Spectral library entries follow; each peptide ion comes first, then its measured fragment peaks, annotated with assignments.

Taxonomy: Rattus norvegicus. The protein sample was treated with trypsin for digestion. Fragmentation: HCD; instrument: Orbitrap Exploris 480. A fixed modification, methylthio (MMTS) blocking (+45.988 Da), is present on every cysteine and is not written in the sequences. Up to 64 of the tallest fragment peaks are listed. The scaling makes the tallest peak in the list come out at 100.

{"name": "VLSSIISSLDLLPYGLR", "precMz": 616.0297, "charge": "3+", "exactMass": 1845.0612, "x": [110.071, 120.081, 126.055, 129.102, 130.087, 136.076, 147.113, 173.128, 175.119, 185.092, 185.165, 191.118, 195.113, 199.181, 201.124, 213.160, 225.197, 226.119, 229.119, 244.129, 253.191, 261.156, 282.144, 283.141, 303.173, 332.194, 395.226, 445.282, 500.311, 508.287, 542.299, 566.826, 574.322, 575.323, 588.321, 591.316, 605.341, 656.384, 687.401, 688.403, 718.427, 747.409, 757.410, 784.423, 785.426, 795.406, 831.509, 834.473, 835.476, 875.465, 879.450, 880.465, 898.511, 908.495, 946.533, 948.560, 969.549, 978.518, 979.524, 1015.567, 1035.590, 1083.590, 1084.580, 1132.644], "h": [7, 67, 11, 50, 13, 11, 27, 7, 6, 10, 17, 16, 6, 7, 13, 11, 11, 17, 8, 13, 9, 27, 8, 7, 21, 11, 9, 9, 9, 8, 7, 51, 7, 8, 6, 6, 100, 8, 9, 13, 18, 8, 9, 13, 28, 34, 7, 12, 22, 9, 9, 7, 20, 9, 11, 12, 19, 9, 9, 14, 24, 7, 16, 37], "annotation": ["", "", "", "", "", "imm Y", "", "", "y1", "", "a2", "", "", "", "", "b2", "", "", "", "", "", "", "", "", "y5++", "", "", "", "b5", "y4", "", "", "", "", "y5-NH3", "", "y5", "", "", "", "y6", "", "", "", "", "", "y7", "", "", "", "", "", "", "", "y8", "", "", "", "", "b10", "", "", "", ""]}
Confidence: 99%

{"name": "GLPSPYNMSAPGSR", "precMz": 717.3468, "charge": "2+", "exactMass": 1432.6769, "x": [110.071, 120.081, 129.102, 136.076, 143.118, 147.113, 157.097, 171.113, 175.119, 185.092, 199.181, 219.149, 225.099, 228.135, 233.129, 242.151, 247.143, 261.124, 268.165, 354.141, 375.167, 416.225, 479.744, 480.244, 487.264, 531.738, 540.250, 556.303, 574.295, 583.768, 588.294, 593.803, 632.292, 649.366, 686.372, 699.362, 705.334, 707.857, 732.366, 733.366, 748.414, 819.375, 904.415, 934.487, 958.484, 959.490, 982.439, 991.523, 1001.530, 1015.502, 1062.557, 1071.518, 1072.518, 1073.527, 1079.495, 1166.527, 1176.505, 1185.603, 1186.606, 1190.615, 1191.594, 1206.539, 1207.566, 1263.570], "h": [20, 21, 20, 9, 25, 13, 13, 9, 31, 41, 14, 18, 7, 10, 13, 11, 21, 9, 7, 10, 8, 27, 12, 12, 9, 9, 100, 12, 28, 16, 11, 12, 86, 12, 11, 11, 18, 26, 8, 10, 10, 31, 10, 9, 8, 10, 14, 15, 15, 8, 14, 9, 24, 25, 75, 18, 11, 9, 16, 9, 8, 20, 8, 19], "annotation": ["", "", "", "imm Y", "a2", "", "internal-PS-CO", "b2", "y1", "internal-PS", "", "", "", "", "internal-PY-CO", "", "", "internal-PY", "b3", "", "internal-PYN", "y4", "", "", "y5", "y10-NH3++", "y10++", "", "y6", "y11++", "", "", "y12++", "", "", "", "y7", "", "", "", "", "y8", "", "", "", "", "y9", "", "", "", "", "", "", "", "y10", "y11", "", "", "", "", "", "", "", "y12"]}
Confidence: 99%

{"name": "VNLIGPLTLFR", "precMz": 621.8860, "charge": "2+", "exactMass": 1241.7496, "x": [110.072, 120.081, 122.009, 129.102, 136.076, 147.113, 159.092, 169.097, 175.119, 183.113, 186.123, 187.111, 197.092, 197.128, 199.181, 200.140, 201.123, 213.160, 214.119, 215.119, 227.104, 227.176, 228.134, 230.114, 244.165, 271.141, 272.175, 282.180, 299.207, 309.192, 310.179, 322.187, 327.203, 341.219, 356.145, 373.219, 373.731, 384.223, 395.266, 398.242, 402.240, 412.292, 435.271, 440.287, 452.286, 487.261, 536.321, 655.322, 662.836, 672.337, 746.454, 770.365, 785.471, 786.463, 803.477, 821.355, 829.473, 899.543, 916.561, 1013.580, 1029.366, 1029.645, 1143.696, 1154.651], "h": [2, 7, 2, 2, 3, 2, 1, 3, 5, 2, 4, 1, 6, 1, 6, 5, 5, 1, 72, 4, 2, 2, 4, 1, 3, 1, 2, 4, 2, 1, 1, 2, 38, 3, 2, 3, 2, 2, 8, 1, 1, 1, 2, 2, 1, 3, 4, 1, 1, 2, 27, 1, 1, 2, 100, 1, 1, 1, 45, 1, 1, 17, 2, 2], "annotation": ["", "imm F", "", "", "", "", "", "", "y1", "", "a2", "", "b2-NH3", "", "internal-LI-CO", "internal-NL-CO", "", "", "b2", "b2 13C", "", "internal-LI", "internal-NL", "", "", "", "", "", "a3", "b3-H2O", "b3-NH3", "y2", "b3", "internal-NLI", "", "", "y6++", "", "", "internal-NLIG", "y7++", "a4", "y3", "b4", "", "", "y4", "", "", "", "y6", "", "y7-H2O", "", "y7", "", "", "y8-NH3", "y8", "", "", "y9", "y10", ""]}
Confidence: 99%